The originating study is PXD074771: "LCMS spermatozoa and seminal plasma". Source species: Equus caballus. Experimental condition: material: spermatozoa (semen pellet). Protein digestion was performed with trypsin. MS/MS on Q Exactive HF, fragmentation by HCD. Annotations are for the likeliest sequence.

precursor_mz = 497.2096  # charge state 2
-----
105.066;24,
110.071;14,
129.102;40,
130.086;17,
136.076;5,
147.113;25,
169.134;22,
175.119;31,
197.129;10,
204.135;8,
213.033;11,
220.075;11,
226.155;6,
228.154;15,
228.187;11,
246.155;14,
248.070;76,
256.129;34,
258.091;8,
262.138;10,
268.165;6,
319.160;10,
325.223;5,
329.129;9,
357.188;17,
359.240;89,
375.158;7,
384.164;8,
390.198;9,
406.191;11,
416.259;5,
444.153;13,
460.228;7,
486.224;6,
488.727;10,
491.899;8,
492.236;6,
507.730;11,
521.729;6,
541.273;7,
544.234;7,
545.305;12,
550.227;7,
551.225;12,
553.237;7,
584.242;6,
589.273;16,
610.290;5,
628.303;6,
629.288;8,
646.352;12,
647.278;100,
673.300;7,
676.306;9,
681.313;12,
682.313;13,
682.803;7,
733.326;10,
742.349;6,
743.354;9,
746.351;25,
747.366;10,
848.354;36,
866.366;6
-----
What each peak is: y(1) at 147.113, y(2) at 204.135, y(3) at 319.160, y(4) at 390.198, y(5) at 550.227, y(6) at 647.278, y(7) at 746.351, b(2) at 248.070, y(1)-18 at 129.102, y(1)-17 at 130.086, b(3)-18 at 329.129, a(2) at 220.075, int. PC(+57.02)AD at 444.153
Likeliest peptide: SC(+57.02)VPC(+57.02)ADGK
Confidence: 99%
Other possibilities: none in contention
Modifications: carbamidomethylation on C2 and carbamidomethylation on C5 | Molecular formula: C38H64N12O15S2 | Precursor mass error: -0.9 ppm | Backbone bonds with an ion: 7 of 8 | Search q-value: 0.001 | From protein: Lactotransferrin (LTF, O77811) | Organism: Equus caballus | Measured neutral mass: 992.405 Da | Peptide ends: one end was not made by the enzyme | Order taken from the database: S1-C2